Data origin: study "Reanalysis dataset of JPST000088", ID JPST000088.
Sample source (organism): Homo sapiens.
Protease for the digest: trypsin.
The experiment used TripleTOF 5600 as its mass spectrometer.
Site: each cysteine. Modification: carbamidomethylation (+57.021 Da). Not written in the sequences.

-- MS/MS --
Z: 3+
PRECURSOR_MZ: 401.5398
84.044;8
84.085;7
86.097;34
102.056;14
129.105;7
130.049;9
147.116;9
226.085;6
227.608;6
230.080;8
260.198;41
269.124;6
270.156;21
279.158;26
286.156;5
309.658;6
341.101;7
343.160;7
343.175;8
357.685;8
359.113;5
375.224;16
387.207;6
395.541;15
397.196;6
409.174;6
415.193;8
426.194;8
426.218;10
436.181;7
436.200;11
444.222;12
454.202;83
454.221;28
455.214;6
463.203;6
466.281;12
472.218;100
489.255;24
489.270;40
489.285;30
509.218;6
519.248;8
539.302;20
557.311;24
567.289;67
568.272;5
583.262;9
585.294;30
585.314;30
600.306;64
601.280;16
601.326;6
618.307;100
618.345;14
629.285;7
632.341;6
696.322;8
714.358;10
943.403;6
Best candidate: EREGLENDLK [almost certain, 99%]
Calculated mass: 1201.5939 Da | Precursor mass error: +3.1 ppm | Share of listed intensity explained: 65% | Taxon: Homo sapiens | Neutral mass: 1201.598 Da | Order not shown by the fragments: E1-R2, L9-K10
Fragment ions: 260.20 -> y2; 375.22 -> y3; 489.27 -> y4; 618.31 -> y5; 309.66 -> y5++; 286.16 -> b2; 415.19 -> b3; 472.22 -> b4; 585.29 -> b5; 943.40 -> b8; 600.31 -> y5-H2O; 601.28 -> y5-NH3; 714.36 -> y6-NH3; 357.69 -> y6-NH3++; 269.12 -> b2-NH3; 454.20 -> b4-H2O; 227.61 -> b4-H2O++; 567.29 -> b5-H2O; 568.27 -> b5-NH3; 696.32 -> b6-H2O; 463.20 -> b8-H2O++; 102.06 -> a1; 444.22 -> a4; 395.54 -> precursor-H2O+++; 343.16 -> NDL internal; 343.18 -> REG internal; 84.04 -> imm E-H2O; 86.10 -> imm L/I